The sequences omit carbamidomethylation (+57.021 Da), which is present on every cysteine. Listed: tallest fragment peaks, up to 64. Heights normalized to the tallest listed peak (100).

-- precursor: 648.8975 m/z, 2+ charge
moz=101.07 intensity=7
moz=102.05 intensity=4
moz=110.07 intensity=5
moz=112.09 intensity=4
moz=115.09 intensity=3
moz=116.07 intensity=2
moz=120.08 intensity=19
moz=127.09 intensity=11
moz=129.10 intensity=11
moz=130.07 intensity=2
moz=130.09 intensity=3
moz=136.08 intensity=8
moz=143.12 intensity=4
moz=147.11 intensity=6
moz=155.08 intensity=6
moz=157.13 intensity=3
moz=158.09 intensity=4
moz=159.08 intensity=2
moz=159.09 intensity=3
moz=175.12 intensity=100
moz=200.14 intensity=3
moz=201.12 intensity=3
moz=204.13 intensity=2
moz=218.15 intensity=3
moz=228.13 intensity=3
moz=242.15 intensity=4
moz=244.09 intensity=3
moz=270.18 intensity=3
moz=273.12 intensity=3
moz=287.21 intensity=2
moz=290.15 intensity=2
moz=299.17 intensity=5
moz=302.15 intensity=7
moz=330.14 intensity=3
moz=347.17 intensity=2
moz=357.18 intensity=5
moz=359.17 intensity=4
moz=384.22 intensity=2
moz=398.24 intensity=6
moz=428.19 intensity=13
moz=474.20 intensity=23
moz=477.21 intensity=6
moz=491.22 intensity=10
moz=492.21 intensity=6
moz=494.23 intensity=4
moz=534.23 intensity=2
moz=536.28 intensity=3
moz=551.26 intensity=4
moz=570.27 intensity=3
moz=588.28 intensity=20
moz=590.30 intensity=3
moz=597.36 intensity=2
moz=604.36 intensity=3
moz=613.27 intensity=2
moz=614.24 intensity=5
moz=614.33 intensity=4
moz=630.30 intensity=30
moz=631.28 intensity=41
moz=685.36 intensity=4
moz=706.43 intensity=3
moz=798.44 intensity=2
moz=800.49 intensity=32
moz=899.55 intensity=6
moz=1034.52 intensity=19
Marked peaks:
y1: 147.11
y2: 204.13
y6: 604.36
y8: 800.49
y9: 899.55
b3: 270.18
b4: 398.24
y1-NH3: 130.09
a2: 129.10
immonium Q: 101.07
Sequence: VGIQVPVSTLVGK
Match confidence: strong
Alternative assignments: none found
Modifications: none
Monoisotopic mass: 1295.7813 Da
Precursor mass error: -0.6 ppm
Bonds covered: 6 of 12
Precursor neutral mass: 1295.780 Da

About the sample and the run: The biological source of the sample is Pseudomonas aeruginosa BWHPSA046. Sample conditions: strain: PAO1; material: total cell lysate; extract: streptavidin enrichment of desthiobiotin-clicked proteins. For digestion, trypsin was used. These spectra were measured on Q Exactive Plus. Peaks come from MaxQuant's processed lists, in which most multiply charged fragments are given as 1+.